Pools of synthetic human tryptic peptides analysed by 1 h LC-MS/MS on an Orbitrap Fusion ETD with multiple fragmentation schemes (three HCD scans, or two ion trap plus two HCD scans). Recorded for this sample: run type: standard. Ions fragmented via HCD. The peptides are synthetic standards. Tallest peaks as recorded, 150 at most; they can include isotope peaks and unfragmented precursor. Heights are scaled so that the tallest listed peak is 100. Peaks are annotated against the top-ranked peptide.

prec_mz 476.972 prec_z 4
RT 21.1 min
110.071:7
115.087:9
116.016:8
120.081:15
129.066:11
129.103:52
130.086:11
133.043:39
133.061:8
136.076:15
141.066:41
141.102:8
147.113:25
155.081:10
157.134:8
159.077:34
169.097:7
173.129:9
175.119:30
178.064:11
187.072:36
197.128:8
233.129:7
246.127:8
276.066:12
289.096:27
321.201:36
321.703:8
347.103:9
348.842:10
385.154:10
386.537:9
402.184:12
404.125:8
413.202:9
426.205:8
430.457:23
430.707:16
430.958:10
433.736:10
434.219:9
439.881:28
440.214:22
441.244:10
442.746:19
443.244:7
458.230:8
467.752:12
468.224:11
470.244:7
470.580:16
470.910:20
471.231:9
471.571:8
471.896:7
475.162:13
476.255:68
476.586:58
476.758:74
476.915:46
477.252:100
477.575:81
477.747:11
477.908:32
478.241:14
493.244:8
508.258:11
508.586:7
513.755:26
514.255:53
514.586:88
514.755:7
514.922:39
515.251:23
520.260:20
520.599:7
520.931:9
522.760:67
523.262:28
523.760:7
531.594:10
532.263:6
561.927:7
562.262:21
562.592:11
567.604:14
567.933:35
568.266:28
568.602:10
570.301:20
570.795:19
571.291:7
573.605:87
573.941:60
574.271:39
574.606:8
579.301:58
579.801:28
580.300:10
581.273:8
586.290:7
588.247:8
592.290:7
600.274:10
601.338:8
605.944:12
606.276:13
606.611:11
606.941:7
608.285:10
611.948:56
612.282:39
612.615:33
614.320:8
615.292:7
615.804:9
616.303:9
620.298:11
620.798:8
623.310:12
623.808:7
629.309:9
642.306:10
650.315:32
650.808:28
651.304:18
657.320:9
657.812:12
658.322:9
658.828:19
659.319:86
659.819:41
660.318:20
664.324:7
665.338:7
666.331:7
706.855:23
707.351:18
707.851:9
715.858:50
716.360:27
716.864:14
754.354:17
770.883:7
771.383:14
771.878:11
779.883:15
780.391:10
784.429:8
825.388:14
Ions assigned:
  175.119 y1+ +R
  321.201 y5++
  442.746 y7++ +QD
  522.760 y8++ +C(cam)
  348.842 y8+++
  579.301 y9++ +I
  386.537 y9+++
  659.319 y10++ +C(cam)
  439.881 y10+++
  715.858 y11++ +L
  779.883 y12++ +Q
  520.260 y12+++
  573.605 y13+++ +C(cam)
  430.457 y13++++
  611.948 y14+++ +D
  187.072 b2+ +AD
  347.103 b3+ +C(cam)
  475.162 b4+ +Q
  588.247 b5+ +L
  433.736 y7-H2O++
  513.755 y8-H2O++
  570.301 y9-H2O++
  650.315 y10-H2O++
  650.808 y10-NH3++
  706.855 y11-H2O++
  770.883 y12-H2O++
  771.383 y12-NH3++
  159.077 a2+
  276.066 int. DC(cam)
  289.096 int. C(cam)Q
  402.184 int. C(cam)QL
  404.125 int. DC(cam)Q
  133.043 immonium C(cam)
  321.703 y5++ 13C
  430.707 y13++++ 13C
  430.958 y13++++ 13C2
  440.214 y10+++ 13C
  443.244 y7++ 13C
  520.599 y12+++ 13C
  520.931 y12+++ 13C2
  523.262 y8++ 13C
  523.760 y8++ 13C2
  573.941 y13+++ 13C
  574.271 y13+++ 13C2
  574.606 y13+++ 13C3
  579.801 y9++ 13C
  580.300 y9++ 13C2
  612.282 y14+++ 13C
  612.615 y14+++ 13C2
  651.304 y10-NH3++ 13C
  659.819 y10++ 13C
  660.318 y10++ 13C2
  707.351 y11-H2O++ 13C
  707.851 y11-H2O++ 13C2
  716.360 y11++ 13C
  716.864 y11++ 13C2
  771.878 y12-NH3++ 13C
  780.391 y12++ 13C
Peptide: ADC(cam)QLC(cam)IC(cam)QDGRPRR
Assignment confidence: 99%
Neutral mass: 1903.859 Da
Order not fixed by the main ion series: Q9-D10, G11-R14